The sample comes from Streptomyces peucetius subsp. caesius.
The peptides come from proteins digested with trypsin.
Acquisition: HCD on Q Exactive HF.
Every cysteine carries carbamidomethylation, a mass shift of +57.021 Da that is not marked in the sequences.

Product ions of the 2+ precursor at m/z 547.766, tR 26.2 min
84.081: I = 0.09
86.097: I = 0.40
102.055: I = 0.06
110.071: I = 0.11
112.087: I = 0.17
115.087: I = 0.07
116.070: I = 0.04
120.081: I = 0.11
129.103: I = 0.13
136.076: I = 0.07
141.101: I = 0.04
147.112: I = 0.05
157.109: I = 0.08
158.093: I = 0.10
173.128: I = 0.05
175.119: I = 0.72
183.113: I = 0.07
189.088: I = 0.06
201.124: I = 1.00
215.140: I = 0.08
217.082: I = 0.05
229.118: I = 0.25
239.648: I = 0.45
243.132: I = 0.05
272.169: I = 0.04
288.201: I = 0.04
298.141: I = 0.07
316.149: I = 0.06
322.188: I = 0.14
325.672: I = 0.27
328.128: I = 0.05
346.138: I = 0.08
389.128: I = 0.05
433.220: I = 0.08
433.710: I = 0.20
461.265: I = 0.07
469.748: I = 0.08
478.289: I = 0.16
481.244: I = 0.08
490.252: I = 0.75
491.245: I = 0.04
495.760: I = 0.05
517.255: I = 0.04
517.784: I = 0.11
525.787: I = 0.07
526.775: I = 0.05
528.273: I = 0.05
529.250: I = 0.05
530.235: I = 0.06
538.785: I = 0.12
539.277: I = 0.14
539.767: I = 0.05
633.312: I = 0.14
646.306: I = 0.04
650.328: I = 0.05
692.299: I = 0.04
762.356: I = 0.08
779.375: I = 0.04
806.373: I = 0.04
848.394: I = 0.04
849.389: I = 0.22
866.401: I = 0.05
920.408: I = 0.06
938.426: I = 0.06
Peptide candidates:
1. DLSEGDFRR | 98%
PTMs: none
Formula: C45H71N15O17
Intensity explained: 65%
Backbone bonds with an ion: 6 of 8
Explained peaks: 201.124 is a(2) | 490.252 is y(8)²⁺ | 175.119 is y(1) | 86.097 is Imm-L/I | 325.672 is y(5)²⁺ | 229.118 is b(2) | 849.389 is y(7)-NH3 | 433.710 is y(7)²⁺ | 112.087 is Imm-R-NH3 | 478.289 is y(3) | 633.312 is y(5)-NH3 | 120.081 is Imm-F | 158.093 is y(1)-NH3 | 762.356 is y(6)-NH3 | 157.109 is y(1)-H2O | 481.244 is y(8)-H2O²⁺ | 298.141 is b(3)-H2O | 461.265 is y(3)-NH3 | 316.149 is b(3) | 189.088 is int SE-CO | 102.055 is Imm-E | 920.408 is b(8) | 217.082 is int SE | 389.128 is int SEGD | 848.394 is y(7)-H2O | 779.375 is y(6)